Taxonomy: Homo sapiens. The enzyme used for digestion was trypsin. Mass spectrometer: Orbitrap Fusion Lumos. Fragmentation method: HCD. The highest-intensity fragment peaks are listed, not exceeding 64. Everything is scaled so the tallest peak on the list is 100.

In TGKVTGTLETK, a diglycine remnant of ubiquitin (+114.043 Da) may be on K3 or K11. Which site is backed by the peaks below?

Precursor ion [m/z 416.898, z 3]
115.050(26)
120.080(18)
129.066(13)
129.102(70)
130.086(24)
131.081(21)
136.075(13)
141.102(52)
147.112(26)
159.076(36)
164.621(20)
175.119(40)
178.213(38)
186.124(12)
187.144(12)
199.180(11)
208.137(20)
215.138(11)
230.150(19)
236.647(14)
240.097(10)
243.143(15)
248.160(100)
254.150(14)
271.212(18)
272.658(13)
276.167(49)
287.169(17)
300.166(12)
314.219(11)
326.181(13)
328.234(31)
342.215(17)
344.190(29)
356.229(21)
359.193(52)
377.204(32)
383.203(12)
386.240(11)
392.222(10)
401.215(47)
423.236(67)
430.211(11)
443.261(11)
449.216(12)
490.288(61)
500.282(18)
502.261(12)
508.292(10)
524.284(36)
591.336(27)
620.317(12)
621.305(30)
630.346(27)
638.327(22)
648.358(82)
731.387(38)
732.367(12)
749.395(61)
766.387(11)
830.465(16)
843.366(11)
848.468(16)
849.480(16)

y2 at 248.160, y4 at 490.288 and y6 at 648.358 can be explained by K3 but not by K11. The modification lies on K3, hence TGK(gg)VTGTLETK.

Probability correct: 0.99
Fragment ions: 129.102 y1-18, 130.086 y1-17, 131.081 a2, 147.112 y1, 159.076 b2, 187.144 int TL-28, 215.138 int TL, 230.150 y2-18, 248.160 y2, 287.169 y5-18(2+), 300.166 int GK(gg), 314.219 int K(gg)V-28, 342.215 int K(gg)V, 359.193 y3-18, 377.204 y3, 383.203 b3-18, 401.215 b3, 443.261 int K(gg)VT, 490.288 y4, 500.282 b4, 591.336 y5, 630.346 y6-18, 648.358 y6, 731.387 y7-18, 732.367 y7-17, 749.395 y7, 830.465 y8-18, 848.468 y8